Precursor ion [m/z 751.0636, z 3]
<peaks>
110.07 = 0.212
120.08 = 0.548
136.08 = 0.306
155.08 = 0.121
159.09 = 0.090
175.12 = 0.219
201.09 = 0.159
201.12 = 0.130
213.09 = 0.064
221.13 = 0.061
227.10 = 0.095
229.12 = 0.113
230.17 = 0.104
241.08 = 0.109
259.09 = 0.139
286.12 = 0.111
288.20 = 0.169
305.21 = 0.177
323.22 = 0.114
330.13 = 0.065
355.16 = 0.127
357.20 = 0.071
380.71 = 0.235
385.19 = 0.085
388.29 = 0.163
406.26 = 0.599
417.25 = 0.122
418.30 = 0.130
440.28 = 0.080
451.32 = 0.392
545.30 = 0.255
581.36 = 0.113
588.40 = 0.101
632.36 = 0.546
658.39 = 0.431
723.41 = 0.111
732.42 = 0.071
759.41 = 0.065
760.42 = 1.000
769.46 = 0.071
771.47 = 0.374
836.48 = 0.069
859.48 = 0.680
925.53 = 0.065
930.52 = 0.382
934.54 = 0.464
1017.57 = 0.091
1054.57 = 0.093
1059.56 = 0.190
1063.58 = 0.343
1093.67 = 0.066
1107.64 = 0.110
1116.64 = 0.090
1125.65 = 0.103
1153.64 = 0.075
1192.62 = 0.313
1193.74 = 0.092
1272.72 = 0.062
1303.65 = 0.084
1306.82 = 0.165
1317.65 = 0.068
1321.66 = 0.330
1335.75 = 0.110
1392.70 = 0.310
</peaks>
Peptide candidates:
- (tmtpro)-TPEQVAEEEYLLQELR - confident, 99%
PTMs: a TMTpro tag on the N-terminus
Elemental formula: C93[13C]7H160N22[15N]2O34
Precursor mass error: -0.6 ppm
Intensity explained: 64%
Backbone bonds with an ion: 14 of 15
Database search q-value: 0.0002
Protein's organism: Rattus norvegicus
Measured neutral mass: 2250.169 Da
Ions assigned:
ion	m/z
imm(Y)	136.08
y1	175.12
int(AE)	201.09
int(PE)	227.10
int(EE-H2O)	241.08
int(EE)	259.09
y2	288.20
tag ion	305.21
int(AEE)	330.13
int(PEQ)	355.16
b1	406.26
y3	417.25
y4	545.30
b3	632.36
y5	658.39
a4	732.42
b4	760.42
y6	771.47
b5	859.48
b6	930.52
y7	934.54
b7	1059.56
y8	1063.58
y9	1192.62
y10-H2O	1303.65
b9	1317.65
y10	1321.66
y11	1392.70

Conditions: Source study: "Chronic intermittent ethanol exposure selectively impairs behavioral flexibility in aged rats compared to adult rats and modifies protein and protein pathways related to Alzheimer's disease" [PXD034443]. organism=Rattus norvegicus. Recorded for this sample: material: hippocampus; time: young adult (8 weeks old at start); tmt mix: ethanol gavage and water gavage rats; fraction: 8. Proteins were subjected to digestion with trypsin. Spectrometer: Q Exactive HF.